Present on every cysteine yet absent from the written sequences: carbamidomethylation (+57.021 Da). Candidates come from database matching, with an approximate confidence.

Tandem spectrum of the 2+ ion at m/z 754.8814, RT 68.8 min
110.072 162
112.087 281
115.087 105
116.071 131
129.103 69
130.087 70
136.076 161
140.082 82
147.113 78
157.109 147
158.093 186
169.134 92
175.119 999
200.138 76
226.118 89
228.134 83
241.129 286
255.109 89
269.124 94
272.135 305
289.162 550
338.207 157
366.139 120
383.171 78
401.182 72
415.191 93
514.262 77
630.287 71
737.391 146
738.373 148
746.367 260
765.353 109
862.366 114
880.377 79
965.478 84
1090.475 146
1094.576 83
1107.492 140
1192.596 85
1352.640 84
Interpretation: REENTYSLNINR 99%
Mods: none; Backbone bonds with an ion: 7 of 11; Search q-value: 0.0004; From protein: Intraflagellar transport protein 144 (IFT144, A9XPA7); Taxon: Chlamydomonas reinhardtii
Annotated peaks:
- immonium R-NH3, 112.09
- immonium Y, 136.08
- y1-H2O, 157.11
- y1-NH3, 158.09
- y1, 175.12
- LN-CO internal, 200.14
- LN internal, 228.13
- b2-NH3, 269.12
- y2-NH3, 272.14
- y2, 289.16
- b3, 415.19
- b5, 630.29
- precursor-NH3(2+), 746.37
- b7-H2O, 862.37
- b7, 880.38
- b9-NH3, 1090.48
- y9, 1094.58
- b9, 1107.49
- y11, 1352.64

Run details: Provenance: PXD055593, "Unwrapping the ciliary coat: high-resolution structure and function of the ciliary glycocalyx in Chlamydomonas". Sample species: Chlamydomonas reinhardtii. Conditions of this sample: strain: M32; genotype: wild type; material: isolated cilia. Proteins were cut into peptides with trypsin. How were the spectra acquired? On Q Exactive HF, using HCD.